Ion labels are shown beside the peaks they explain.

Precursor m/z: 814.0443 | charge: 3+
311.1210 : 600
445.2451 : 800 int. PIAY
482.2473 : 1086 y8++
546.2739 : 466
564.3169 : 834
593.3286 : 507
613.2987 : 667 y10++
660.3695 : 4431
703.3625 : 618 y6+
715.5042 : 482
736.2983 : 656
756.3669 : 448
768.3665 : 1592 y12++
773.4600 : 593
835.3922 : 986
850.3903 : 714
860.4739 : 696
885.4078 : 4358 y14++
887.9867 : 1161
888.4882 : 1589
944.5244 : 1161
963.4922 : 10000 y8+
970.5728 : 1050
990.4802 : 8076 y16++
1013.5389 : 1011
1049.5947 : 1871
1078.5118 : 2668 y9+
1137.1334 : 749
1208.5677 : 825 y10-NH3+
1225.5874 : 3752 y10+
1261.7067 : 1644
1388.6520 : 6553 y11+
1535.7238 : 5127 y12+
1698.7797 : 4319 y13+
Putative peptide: DSSGNPIAYFYFDPYSRPSEK - 90%
Modified residues: none; Formula: C112H154N26O36; Residues the ladder does not order: D1-N5, P6-I7, P14-Y15, S16-K21

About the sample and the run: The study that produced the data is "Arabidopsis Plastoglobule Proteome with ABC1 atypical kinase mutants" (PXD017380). The material is from Arabidopsis thaliana. Sample conditions: strain: Col-0; time: 2.5 weeks growth; medium: soil, 16 hour photoperiod. The digest was prepared with trypsin. Data were collected on Q Exactive.